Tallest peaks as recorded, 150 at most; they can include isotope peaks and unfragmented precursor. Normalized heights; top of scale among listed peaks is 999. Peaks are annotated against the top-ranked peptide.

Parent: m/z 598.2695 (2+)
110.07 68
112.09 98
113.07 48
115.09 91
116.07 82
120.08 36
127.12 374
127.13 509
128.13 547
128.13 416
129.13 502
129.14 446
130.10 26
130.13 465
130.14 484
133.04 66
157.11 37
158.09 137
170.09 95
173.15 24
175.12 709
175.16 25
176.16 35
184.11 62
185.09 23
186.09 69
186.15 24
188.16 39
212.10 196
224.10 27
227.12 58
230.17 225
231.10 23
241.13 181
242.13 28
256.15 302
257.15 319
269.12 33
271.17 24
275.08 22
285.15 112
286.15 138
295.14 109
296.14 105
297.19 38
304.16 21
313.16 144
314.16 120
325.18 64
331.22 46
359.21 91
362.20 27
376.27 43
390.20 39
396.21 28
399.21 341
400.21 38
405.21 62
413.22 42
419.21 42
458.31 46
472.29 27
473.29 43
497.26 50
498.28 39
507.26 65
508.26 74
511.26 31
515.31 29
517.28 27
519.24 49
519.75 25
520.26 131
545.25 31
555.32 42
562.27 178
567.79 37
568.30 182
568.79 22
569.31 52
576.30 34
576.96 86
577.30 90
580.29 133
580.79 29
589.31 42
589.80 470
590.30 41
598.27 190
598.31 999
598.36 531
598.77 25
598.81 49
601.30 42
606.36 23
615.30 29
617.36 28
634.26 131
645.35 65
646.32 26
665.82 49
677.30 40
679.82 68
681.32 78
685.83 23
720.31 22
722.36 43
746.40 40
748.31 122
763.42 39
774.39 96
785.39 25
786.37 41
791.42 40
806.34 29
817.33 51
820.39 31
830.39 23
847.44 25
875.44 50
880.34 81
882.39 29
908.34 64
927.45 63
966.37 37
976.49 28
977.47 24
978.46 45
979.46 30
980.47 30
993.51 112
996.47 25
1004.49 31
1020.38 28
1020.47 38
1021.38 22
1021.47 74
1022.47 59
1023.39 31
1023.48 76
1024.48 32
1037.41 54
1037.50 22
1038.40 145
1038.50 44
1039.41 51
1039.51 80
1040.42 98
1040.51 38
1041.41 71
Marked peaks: R-NH3 immonium = 112.09 | reporter ion = 127.12 | reporter ion = 127.13 | reporter ion = 128.13 | reporter ion = 128.13 | reporter ion = 129.13 | reporter ion = 129.14 | reporter ion = 130.13 | reporter ion = 130.14 | C(cam) immonium = 133.04 | y1-H2O = 157.11 | y1-NH3 = 158.09 | y1 = 175.12 | cleaved tag = 230.17 | y2-NH3 = 271.17 | a1 = 362.20 | b1 = 390.20 | b2 = 519.24 | y4-NH3 = 545.25 | y4 = 562.27 | parent++ = 598.27 | parent++ M+1 = 598.77 | b3 = 634.26 | y5 = 677.30 | a4 = 720.31 | b4 = 748.31 | y6 = 806.34 | a5 = 880.34 | b5 = 908.34
Putative peptide: [+229.1629]-C[+57.0215]EDNC[+57.0215]IR (prob. 0.99)
Mods: a TMT 6/10/11-plex tag on the N-terminus, carbamidomethylation on C1 and carbamidomethylation on C5
Elemental formula: C43[13C]4H79N14[15N]O17S2
Calculated mass: 1194.5324 Da
Precursor mass error: -6.7 ppm
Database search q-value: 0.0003
Precursor neutral mass: 1194.524 Da
Order not fixed by the main ion series: none

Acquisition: They suggest casein labelled with tandem mass tags (TMT) and measured in four runs, possibly as a method or standard test. Digested with trypsin. MS/MS fragmentation: HCD.